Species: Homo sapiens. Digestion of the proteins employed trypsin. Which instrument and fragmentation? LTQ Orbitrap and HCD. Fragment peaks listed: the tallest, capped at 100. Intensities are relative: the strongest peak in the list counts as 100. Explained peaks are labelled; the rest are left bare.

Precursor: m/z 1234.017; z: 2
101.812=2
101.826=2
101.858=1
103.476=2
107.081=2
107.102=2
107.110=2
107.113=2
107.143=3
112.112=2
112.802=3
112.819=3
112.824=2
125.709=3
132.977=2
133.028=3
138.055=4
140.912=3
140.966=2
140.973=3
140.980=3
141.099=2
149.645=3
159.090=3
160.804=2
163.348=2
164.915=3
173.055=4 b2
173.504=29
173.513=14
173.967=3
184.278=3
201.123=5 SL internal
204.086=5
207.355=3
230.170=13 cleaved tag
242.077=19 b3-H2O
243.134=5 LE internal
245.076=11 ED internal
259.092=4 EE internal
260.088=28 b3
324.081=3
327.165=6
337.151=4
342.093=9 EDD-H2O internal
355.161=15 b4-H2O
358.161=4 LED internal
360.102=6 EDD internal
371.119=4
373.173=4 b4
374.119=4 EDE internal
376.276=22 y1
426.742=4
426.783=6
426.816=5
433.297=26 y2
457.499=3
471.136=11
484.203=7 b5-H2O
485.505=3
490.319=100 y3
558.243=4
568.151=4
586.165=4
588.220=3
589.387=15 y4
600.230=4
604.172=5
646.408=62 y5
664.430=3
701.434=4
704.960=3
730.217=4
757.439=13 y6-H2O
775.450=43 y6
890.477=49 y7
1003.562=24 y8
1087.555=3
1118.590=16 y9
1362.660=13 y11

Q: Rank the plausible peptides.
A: DGSLEDDEDEEDDLDEGVGGK[+229.1629], 0.99